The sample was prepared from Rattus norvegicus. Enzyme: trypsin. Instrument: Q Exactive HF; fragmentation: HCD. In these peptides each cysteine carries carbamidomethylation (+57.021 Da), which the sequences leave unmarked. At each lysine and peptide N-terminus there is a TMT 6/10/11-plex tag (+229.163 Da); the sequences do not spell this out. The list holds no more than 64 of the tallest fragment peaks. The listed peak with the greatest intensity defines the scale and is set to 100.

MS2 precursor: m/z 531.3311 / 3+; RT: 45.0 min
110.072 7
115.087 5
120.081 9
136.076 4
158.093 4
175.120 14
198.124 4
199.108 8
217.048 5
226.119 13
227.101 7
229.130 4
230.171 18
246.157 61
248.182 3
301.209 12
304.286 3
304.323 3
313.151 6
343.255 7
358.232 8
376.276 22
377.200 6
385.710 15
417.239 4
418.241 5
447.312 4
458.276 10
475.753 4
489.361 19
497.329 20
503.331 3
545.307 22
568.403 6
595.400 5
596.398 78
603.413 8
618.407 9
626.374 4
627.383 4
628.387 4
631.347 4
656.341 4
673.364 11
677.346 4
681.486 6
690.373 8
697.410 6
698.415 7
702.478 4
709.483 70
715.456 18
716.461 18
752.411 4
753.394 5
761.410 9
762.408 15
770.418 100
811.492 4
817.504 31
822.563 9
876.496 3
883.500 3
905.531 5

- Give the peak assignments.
  y(1) 175.120, y(4) 458.276, y(5) 545.307, y(6) 673.364, y(7) 770.418, y(7)^2 385.710, y(8) 883.500, b(1) 301.209, b(3) 497.329, b(4) 596.398, b(5) 709.483, b(6) 822.563, y(1)-17 158.093, y(6)-17 656.341, y(7)-18 752.411, y(7)-17 753.394, y(7)-17^2 377.200, a(4) 568.403, a(5) 681.486, internal-PQ-28 198.124, internal-PQ 226.119, internal-PQS 313.151, tag ion 230.171

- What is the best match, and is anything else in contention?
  {"APVVLIPQSPVSR": 0.99}
Probably mixed in: M[+15.9949]IAEAIPELK (3+), giving y(1) 376.276, y(2) 489.361, y(3) 618.407, b(4) 690.373, y(4) 715.456, b(5) 761.410